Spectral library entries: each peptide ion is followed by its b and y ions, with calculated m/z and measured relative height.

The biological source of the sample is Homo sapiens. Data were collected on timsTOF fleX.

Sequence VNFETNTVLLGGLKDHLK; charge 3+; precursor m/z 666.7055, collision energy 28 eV
peak 361.187 / 370 "b_3+"
peak 490.230 / 570 "b_4+"
peak 490.798 / 533 "y_9++"
peak 547.340 / 519 "y_10++"
peak 640.378 / 911 "y_5+"
peak 704.420 / 1000 "y_13++"
peak 754.943 / 341 "y_14++"
peak 806.368 / 459 "b_7+"
peak 810.483 / 326 "y_7+"
peak 819.465 / 615 "y_15++"
peak 867.505 / 363 "y_8+"
peak 892.999 / 911 "y_16++"
peak 905.436 / 496 "b_8+"
peak 926.502 / 496 "b_17++"
peak 950.020 / 629 "y_17++"
peak 1093.673 / 311 "y_10+"

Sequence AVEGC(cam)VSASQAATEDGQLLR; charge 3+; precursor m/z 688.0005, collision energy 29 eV
peak 288.203 / 520 "y_2+"
peak 357.177 / 254 "b_4+"
peak 401.287 / 330 "y_3+"
peak 501.764 / 526 "y_9++"
peak 517.208 / 959 "b_5+"
peak 529.346 / 353 "y_4+"
peak 586.367 / 387 "y_5+"
peak 601.312 / 330 "y_11++"
peak 616.276 / 543 "b_6+"
peak 701.394 / 619 "y_6+"
peak 703.308 / 231 "b_7+"
peak 723.863 / 595 "y_14++"
peak 774.345 / 191 "b_8+"
peak 830.437 / 578 "y_7+"
peak 861.377 / 260 "b_9+"
peak 881.923 / 347 "y_17++"
peak 931.484 / 376 "y_8+"
peak 946.444 / 497 "y_18++"
peak 989.436 / 145 "b_10+"
peak 1002.521 / 1000 "y_9+"
peak 1060.473 / 283 "b_11+"
peak 1073.559 / 139 "y_10+"
peak 1131.510 / 191 "b_12+"
peak 1201.617 / 243 "y_11+"
peak 1232.558 / 491 "b_13+"
peak 1288.649 / 110 "y_12+"

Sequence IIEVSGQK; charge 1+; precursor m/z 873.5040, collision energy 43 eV
peak 332.193 / 650 "y_3+"
peak 419.225 / 725 "y_4+"
peak 455.286 / 788 "b_4+"
peak 518.293 / 800 "y_5+"
peak 599.340 / 763 "b_6+"
peak 647.336 / 1000 "y_6+"

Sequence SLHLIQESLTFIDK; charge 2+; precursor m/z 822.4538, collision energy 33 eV
peak 262.140 / 255 "y_2+"
peak 338.182 / 440 "b_3+"
peak 375.224 / 233 "y_3+"
peak 451.266 / 349 "b_4+"
peak 522.292 / 149 "y_4+"
peak 564.350 / 229 "b_5+"
peak 623.340 / 287 "y_5+"
peak 692.409 / 178 "b_6+"
peak 736.424 / 211 "y_6+"
peak 821.452 / 127 "b_7+"
peak 823.456 / 1000 "y_7+"
peak 952.499 / 215 "y_8+"
peak 1021.568 / 222 "b_9+"
peak 1080.557 / 84 "y_9+"
peak 1122.615 / 153 "b_10+"
peak 1193.641 / 105 "y_10+"
peak 1306.725 / 171 "y_11+"
peak 1382.768 / 73 "b_12+"

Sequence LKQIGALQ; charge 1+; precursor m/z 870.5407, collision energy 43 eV
peak 370.245 / 309 "b_3+"
peak 501.303 / 773 "y_5+"
peak 611.388 / 412 "b_6+"
peak 629.362 / 247 "y_6+"
peak 724.472 / 1000 "b_7+"

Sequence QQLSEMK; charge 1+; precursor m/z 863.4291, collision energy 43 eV
peak 278.153 / 855 "y_2+"
peak 407.196 / 540 "y_3+"
peak 494.228 / 974 "y_4+"
peak 586.283 / 1000 "b_5+"
peak 607.312 / 145 "y_5+"

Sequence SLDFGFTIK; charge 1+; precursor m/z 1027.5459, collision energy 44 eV
peak 260.197 / 106 "y_2+"
peak 463.219 / 965 "b_4+"
peak 565.334 / 1000 "y_5+"
peak 768.356 / 765 "b_7+"
peak 827.430 / 306 "y_7+"
peak 881.440 / 588 "b_8+"

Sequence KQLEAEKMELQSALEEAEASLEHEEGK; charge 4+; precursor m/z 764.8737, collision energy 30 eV
peak 185.626 / 81 "b_3++"
peak 333.177 / 225 "y_3+"
peak 462.219 / 631 "y_4+"
peak 500.241 / 496 "y_9++"
peak 544.276 / 640 "b_9++"
peak 599.278 / 243 "y_5+"
peak 600.281 / 577 "y_11++"
peak 600.818 / 658 "b_10++"
peak 664.848 / 892 "b_11++"
peak 699.367 / 351 "b_6+"
peak 708.364 / 631 "b_12++"
peak 728.321 / 541 "y_6+"
peak 729.323 / 414 "y_13++"
peak 743.882 / 658 "b_13++"
peak 785.865 / 595 "y_14++"
peak 827.462 / 270 "b_7+"
peak 841.405 / 847 "y_7+"
peak 864.900 / 1000 "y_16++"
peak 864.945 / 369 "b_15++"
peak 928.437 / 559 "y_8+"
peak 928.929 / 712 "y_17++"
peak 929.467 / 541 "b_16++"
peak 985.471 / 279 "y_18++"
peak 999.474 / 946 "y_9+"
peak 1029.507 / 622 "b_18++"
peak 1065.025 / 793 "b_19++"
peak 1199.554 / 108 "y_11+"
peak 1229.604 / 333 "b_22++"

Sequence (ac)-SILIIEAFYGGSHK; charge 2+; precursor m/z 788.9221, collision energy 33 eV
peak 284.172 / 486 "y_2+"
peak 356.218 / 1000 "b_3+"
peak 428.225 / 257 "y_4+"
peak 469.302 / 917 "b_4+"
peak 485.247 / 611 "y_5+"
peak 582.386 / 785 "b_5+"
peak 648.310 / 146 "y_6+"
peak 711.429 / 389 "b_6+"
peak 782.466 / 354 "b_7+"
peak 795.378 / 493 "y_7+"
peak 866.416 / 278 "y_8+"
peak 929.534 / 160 "b_8+"
peak 995.458 / 306 "y_9+"
peak 1092.598 / 278 "b_9+"
peak 1108.542 / 597 "y_10+"
peak 1221.626 / 417 "y_11+"
peak 1334.710 / 424 "y_12+"